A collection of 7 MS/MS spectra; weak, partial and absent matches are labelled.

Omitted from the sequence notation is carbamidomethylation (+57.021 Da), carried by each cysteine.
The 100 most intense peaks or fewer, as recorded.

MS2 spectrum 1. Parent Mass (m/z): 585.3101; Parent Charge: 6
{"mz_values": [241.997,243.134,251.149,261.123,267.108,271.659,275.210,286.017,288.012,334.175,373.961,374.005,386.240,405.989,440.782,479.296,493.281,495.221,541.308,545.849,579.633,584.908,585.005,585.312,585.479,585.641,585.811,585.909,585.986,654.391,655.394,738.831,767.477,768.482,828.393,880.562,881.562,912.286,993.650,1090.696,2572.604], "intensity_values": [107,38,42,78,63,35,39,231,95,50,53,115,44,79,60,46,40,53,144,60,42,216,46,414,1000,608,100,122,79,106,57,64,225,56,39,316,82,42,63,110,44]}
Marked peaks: nothing assigned
Peptide call: none found

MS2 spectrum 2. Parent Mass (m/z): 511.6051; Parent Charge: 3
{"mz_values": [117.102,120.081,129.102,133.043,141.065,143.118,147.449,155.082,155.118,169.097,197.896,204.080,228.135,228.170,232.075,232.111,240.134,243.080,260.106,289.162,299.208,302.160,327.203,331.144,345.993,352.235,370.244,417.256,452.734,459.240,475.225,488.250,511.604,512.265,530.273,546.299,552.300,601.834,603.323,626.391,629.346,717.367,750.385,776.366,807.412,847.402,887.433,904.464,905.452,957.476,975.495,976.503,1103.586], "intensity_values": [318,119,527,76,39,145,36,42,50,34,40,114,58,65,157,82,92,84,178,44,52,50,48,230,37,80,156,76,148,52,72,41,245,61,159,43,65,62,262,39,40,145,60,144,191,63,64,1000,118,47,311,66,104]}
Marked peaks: y3 = 417.26 | y4 = 546.30 | y5 = 603.32 | y5++ = 302.16 | y6 = 750.39 | y7 = 807.41 | y8 = 904.46 | y8++ = 452.73 | y9 = 975.50 | y9++ = 488.25 | y10 = 1103.59 | y10++ = 552.30 | y11++ = 601.83 | y13++ = 717.37 | b2 = 260.11 | b3 = 331.14 | b6 = 629.35 | y1-H2O = 129.10 | y8-NH3 = 887.43 | y9-H2O = 957.48 | a2 = 232.11 | prec+++ = 511.60 | internal PG = 155.08 | internal AP = 169.10 | internal CA-CO = 204.08 | internal VK = 228.17 | internal CA = 232.08 | internal AVK = 299.21 | internal AVKA = 370.24 | internal CAVK = 459.24 | imm F = 120.08 | imm C(cam) = 133.04 | y8 13C = 905.45 | y9 13C = 976.50
Peptide call: VCAVKAPGFGENRK
Certainty: near certain
Formula: C66H109N21O19S
Monoisotopic mass: 1531.7929 Da
Precursor mass error: +0.4 ppm
Cleavages seen: 11 of 13
Residues the ladder does not order: N12-K14

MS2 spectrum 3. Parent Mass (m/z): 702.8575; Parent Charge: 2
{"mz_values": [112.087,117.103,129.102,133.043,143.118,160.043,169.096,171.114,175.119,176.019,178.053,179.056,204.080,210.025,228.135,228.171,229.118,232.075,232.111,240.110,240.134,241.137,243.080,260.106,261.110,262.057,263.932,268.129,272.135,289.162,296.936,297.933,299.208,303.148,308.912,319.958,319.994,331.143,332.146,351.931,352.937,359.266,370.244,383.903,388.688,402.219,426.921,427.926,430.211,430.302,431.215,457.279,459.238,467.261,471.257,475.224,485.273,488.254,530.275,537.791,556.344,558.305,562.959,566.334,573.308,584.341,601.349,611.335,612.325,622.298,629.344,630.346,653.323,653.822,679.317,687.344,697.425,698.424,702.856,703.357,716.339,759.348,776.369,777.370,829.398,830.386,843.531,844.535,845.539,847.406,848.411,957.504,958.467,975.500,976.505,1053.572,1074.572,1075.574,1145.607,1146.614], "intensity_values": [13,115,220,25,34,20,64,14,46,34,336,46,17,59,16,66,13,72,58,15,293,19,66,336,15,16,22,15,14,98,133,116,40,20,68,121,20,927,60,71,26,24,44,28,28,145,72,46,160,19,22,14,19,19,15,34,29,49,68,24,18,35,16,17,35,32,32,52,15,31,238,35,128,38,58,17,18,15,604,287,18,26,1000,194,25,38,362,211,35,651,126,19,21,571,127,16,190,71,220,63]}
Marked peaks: y1 = 175.12 | y2 = 289.16 | y4 = 475.22 | y5 = 622.30 | y6 = 679.32 | y7 = 776.37 | y7++ = 388.69 | y8 = 847.41 | y9 = 975.50 | y9++ = 488.25 | y10 = 1074.57 | y10++ = 537.79 | y11 = 1145.61 | y11++ = 573.31 | y12++ = 653.32 | b2 = 260.11 | b3 = 331.14 | b4 = 430.21 | b5 = 558.31 | b6 = 629.34 | y2-NH3 = 272.14 | y7-NH3 = 759.35 | y8-H2O = 829.40 | y8-NH3 = 830.39 | y9-NH3 = 958.47 | b6-H2O = 611.34 | a2 = 232.11 | a3 = 303.15 | a4 = 402.22 | a6 = 601.35 | prec++ = 702.86 | internal AV-CO = 143.12 | internal AP = 169.10 | internal AV = 171.11 | internal CA-CO = 204.08 | internal VK = 228.17 | internal CA = 232.08 | internal AVK = 299.21 | internal AVKA = 370.24 | internal CAVK = 459.24 | imm R-NH3 = 112.09 | imm C(cam) = 133.04 | b2 13C = 261.11 | b3 13C = 332.15 | b4 13C = 431.22 | b6 13C = 630.35 | y12++ 13C = 653.82 | prec++ 13C = 703.36 | y7 13C = 777.37 | y8 13C = 848.41 | y9 13C = 976.51 | y10 13C = 1075.57 | y11 13C = 1146.61
Peptide call: VCAVKAPGFGENR
Certainty: near certain
Formula: C60H97N19O18S
Monoisotopic mass: 1403.6980 Da
Precursor mass error: +1.8 ppm
Cleavages seen: 11 of 12
Residues the ladder does not order: G10-E11

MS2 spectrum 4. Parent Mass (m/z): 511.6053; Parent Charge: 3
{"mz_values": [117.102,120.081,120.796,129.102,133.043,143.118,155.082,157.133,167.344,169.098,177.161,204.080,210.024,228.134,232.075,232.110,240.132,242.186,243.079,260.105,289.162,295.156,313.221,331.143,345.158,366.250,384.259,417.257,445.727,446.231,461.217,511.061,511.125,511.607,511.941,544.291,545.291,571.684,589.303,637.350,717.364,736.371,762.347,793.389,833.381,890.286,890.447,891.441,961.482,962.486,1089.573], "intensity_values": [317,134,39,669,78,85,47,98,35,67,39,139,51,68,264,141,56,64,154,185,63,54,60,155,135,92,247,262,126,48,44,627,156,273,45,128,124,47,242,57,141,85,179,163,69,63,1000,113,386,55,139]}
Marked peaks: y3 = 417.26 | y5 = 589.30 | y5++ = 295.16 | y6 = 736.37 | y7 = 793.39 | y8 = 890.45 | y8++ = 445.73 | y9 = 961.48 | y10 = 1089.57 | y12++ = 637.35 | y13++ = 717.36 | b2 = 260.11 | b3 = 331.14 | y1-H2O = 129.10 | a2 = 232.11 | prec+++ = 511.61 | internal PG = 155.08 | internal AP = 169.10 | internal CA-CO = 204.08 | internal CA = 232.08 | internal IK = 242.19 | internal AIK = 313.22 | internal CAI = 345.16 | internal AIKA = 384.26 | imm F = 120.08 | imm C(cam) = 133.04 | y8++ 13C = 446.23 | prec+++ 13C = 511.94 | y8 13C = 891.44 | y9 13C = 962.49
Peptide call: VCAIKAPGFGDNRK
Certainty: near certain
Formula: C66H109N21O19S
Monoisotopic mass: 1531.7929 Da
Precursor mass error: +0.7 ppm
Cleavages seen: 10 of 13
Residues the ladder does not order: G10-D11, N12-K14

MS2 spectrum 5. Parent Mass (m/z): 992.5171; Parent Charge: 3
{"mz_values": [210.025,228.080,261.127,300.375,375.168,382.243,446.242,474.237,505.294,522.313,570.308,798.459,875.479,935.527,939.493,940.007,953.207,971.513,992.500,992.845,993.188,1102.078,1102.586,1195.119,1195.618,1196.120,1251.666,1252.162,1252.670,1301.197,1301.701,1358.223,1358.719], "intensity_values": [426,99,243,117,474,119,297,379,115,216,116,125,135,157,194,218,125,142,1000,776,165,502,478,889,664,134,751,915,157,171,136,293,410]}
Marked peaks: nothing assigned
Peptide call: no confident match

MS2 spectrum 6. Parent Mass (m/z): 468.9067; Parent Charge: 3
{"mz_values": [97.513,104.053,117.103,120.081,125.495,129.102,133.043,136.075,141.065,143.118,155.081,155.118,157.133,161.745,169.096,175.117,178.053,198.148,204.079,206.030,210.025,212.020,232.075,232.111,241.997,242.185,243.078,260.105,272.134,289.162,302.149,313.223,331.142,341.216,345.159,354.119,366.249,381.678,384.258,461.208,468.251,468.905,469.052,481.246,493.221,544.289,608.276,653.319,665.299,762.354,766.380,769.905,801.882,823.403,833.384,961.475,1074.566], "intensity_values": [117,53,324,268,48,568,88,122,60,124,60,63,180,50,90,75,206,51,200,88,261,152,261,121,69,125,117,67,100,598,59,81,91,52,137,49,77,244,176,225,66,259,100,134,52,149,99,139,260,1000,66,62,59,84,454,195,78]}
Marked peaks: y1 = 175.12 | y2 = 289.16 | y4 = 461.21 | y5 = 608.28 | y6 = 665.30 | y7 = 762.35 | y7++ = 381.68 | y8 = 833.38 | y9 = 961.48 | y9++ = 481.25 | y10 = 1074.57 | y12++ = 653.32 | b2 = 260.11 | b3 = 331.14 | y2-NH3 = 272.13 | a2 = 232.11 | prec+++ = 468.91 | internal PG = 155.08 | internal AP = 169.10 | internal CA-CO = 204.08 | internal CA = 232.08 | internal IK = 242.19 | internal PGF = 302.15 | internal AIK = 313.22 | internal CAI = 345.16 | internal AIKA = 384.26 | imm F = 120.08 | imm C(cam) = 133.04
Peptide call: VCAIKAPGFGDNR
Certainty: near certain
Formula: C60H97N19O18S
Monoisotopic mass: 1403.6980 Da
Precursor mass error: +0.2 ppm
Cleavages seen: 11 of 12
Residues the ladder does not order: G10-D11

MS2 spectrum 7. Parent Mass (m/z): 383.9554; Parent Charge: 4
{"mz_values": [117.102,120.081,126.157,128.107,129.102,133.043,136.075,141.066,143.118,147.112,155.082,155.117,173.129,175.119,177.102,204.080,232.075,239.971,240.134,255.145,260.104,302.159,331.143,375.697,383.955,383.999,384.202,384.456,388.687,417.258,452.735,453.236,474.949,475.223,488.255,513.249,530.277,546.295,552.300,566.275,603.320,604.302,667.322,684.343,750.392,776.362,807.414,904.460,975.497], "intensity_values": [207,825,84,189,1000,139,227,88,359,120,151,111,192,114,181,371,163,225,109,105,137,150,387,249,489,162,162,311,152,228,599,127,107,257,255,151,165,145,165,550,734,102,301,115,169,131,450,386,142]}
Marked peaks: y1 = 147.11 | y3 = 417.26 | y4 = 546.30 | y5 = 603.32 | y5++ = 302.16 | y6 = 750.39 | y6++ = 375.70 | y7 = 807.41 | y8 = 904.46 | y8++ = 452.74 | y9 = 975.50 | y9++ = 488.26 | y10++ = 552.30 | b2 = 260.10 | b3 = 331.14 | y1-H2O = 129.10 | prec++++ = 383.96 | internal PG = 155.08 | internal CA-CO = 204.08 | internal CA = 232.08 | imm F = 120.08 | imm C(cam) = 133.04 | prec++++ 13C = 384.20 | y8++ 13C = 453.24
Peptide call: VCAVKAPGFGENRK
Certainty: near certain
Formula: C66H109N21O19S
Monoisotopic mass: 1531.7929 Da
Precursor mass error: -0.3 ppm
Cleavages seen: 11 of 13
Residues the ladder does not order: V1-C2, N12-R13

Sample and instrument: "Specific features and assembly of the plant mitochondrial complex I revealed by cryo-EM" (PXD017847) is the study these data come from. This sample is of Brassica oleracea var. botrytis origin. Instrument used: Q Exactive.